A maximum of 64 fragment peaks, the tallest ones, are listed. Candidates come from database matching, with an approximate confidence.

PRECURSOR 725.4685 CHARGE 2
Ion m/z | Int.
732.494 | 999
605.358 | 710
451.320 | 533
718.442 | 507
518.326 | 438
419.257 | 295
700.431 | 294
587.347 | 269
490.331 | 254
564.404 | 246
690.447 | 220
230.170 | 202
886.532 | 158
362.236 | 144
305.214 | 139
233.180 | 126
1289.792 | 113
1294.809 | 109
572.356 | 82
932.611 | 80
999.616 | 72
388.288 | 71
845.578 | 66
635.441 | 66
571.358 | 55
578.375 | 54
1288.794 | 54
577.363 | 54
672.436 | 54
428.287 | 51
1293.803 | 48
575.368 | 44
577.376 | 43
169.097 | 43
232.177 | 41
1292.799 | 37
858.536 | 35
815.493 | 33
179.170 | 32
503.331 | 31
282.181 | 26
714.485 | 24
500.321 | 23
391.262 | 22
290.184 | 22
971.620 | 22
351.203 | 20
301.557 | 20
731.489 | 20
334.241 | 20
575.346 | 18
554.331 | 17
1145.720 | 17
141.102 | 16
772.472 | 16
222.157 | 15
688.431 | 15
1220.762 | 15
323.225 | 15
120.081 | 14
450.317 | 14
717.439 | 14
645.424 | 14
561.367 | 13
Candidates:
1. [+304.2071]-GGVSLPALK[+304.2071]: 99%
Modified residues: a TMTpro tag on the N-terminus and a TMTpro tag on K9
Theoretical neutral mass: 1448.9212 Da
Precursor error: +0.9 ppm
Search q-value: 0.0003
From protein: Histone H1.5 (H1-5, D3ZBN0)
Location: 54-62
Protein's organism: Rattus norvegicus
Precursor neutral mass: 1448.922 Da
Residues the ladder does not order: none
Matched peaks:
* 732.494 = y4
* 605.358 = b4
* 451.320 = y1
* 718.442 = b5
* 518.326 = b3
* 419.257 = b2
* 700.431 = b5-H2O
* 587.347 = b4-H2O
* 490.331 = a3
* 564.404 = y2
* 690.447 = a5
* 886.532 = b7
* 362.236 = b1
* 305.214 = cleaved tag
* 932.611 = y6
* 999.616 = b8
* 845.578 = y5
* 635.441 = y3
* 577.363 = a4
* 169.097 = PA internal
* 858.536 = a7
* 815.493 = b6
* 282.181 = LPA internal
* 714.485 = y4-H2O
* 391.262 = a2
* 971.620 = a8
* 334.241 = a1
* 141.102 = PA-CO internal

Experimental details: The sample derives from Rattus norvegicus. Sample details: material: whole brain. Proteins were proteolysed with trypsin. Fragmentation by HCD; spectra measured on Orbitrap Fusion.